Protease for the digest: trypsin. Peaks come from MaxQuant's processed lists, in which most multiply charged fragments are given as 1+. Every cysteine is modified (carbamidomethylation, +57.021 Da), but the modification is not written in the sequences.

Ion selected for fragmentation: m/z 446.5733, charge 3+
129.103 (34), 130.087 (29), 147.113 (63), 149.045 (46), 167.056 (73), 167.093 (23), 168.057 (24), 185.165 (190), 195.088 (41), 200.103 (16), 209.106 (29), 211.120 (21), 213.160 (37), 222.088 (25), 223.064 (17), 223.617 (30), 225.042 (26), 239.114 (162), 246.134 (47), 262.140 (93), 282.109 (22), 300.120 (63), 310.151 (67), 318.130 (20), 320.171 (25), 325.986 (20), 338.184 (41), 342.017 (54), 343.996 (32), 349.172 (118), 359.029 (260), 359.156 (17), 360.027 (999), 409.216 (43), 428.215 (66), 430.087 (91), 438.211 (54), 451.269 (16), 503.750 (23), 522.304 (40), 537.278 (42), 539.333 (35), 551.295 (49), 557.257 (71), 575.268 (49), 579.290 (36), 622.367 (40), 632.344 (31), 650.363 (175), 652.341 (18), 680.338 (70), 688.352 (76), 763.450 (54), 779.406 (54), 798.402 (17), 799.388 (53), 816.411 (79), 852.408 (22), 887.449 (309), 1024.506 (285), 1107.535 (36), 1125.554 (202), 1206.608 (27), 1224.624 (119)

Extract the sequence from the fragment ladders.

Charge 3+ and m/z 446.5733 put the neutral mass of the precursor at 1336.698 Da.

Take water plus a proton (19.018) as the start and read the y series from the C-terminus:
y1 147.113: +128.095 = K
y2 262.140: +115.027 = D
y3 349.172: +87.032 = S
y5 575.268: +226.096 = a gap consistent with E + P
y6 688.352: +113.084 = L/I
y7 816.411: +128.059 = Q
y8 887.449: +71.038 = A
y9 1024.506: +137.057 = H
y10 1125.554: +101.048 = T
y11 1224.624: +99.070 = V
Step from the final y ion to the whole peptide (MH+): 113.08 = L/I

Reading the b ions from the N-terminus, with a proton (1.007) as the start:
b2 213.160: +212.153 = a gap consistent with L/I + V
b4 451.269: +238.109 = a gap consistent with H + T
b5 522.304: +71.035 = A
b6 650.363: +128.059 = Q
b7 763.450: +113.087 = L/I

These steps get as far as LVTHAQL<226.096>SDK, leaving the gaps open. Each L may be isoleucine.

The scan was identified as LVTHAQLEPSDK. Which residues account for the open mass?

- EP: calculated 226.095, observed 226.096
The peptide's calculated mass is 1336.699 Da.

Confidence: confident
Fragment annotation:
y8+	887.45
y9+	1024.51
y10+	1125.55
a2+	185.17
b6+	650.36
int(TH)	239.11
y11+	1224.62
y3+	349.17
y2+	262.14
y7+	816.41
y6+	688.35
y5-H2O+	557.26
int(THA)	310.15
y4-H2O+	428.22
int(PSD)	300.12
y1+	147.11
b7+	763.45
int(THAQ)	438.21
y7-NH3+	799.39
y5+	575.27
int(VTH)	338.18
a6+	622.37
b5+	522.30
b2+	213.16
y10-H2O+	1107.54
y1-H2O+	129.10
y4++	223.62
y1-NH3+	130.09
int(HA)	209.11
y11-H2O+	1206.61
int(VTH-H2O)	320.17
y9-H2O++	503.75
int(PSD-H2O)	282.11
int(TH-CO)	211.12
y7-H2O+	798.40
int(AQ)	200.10
b4+	451.27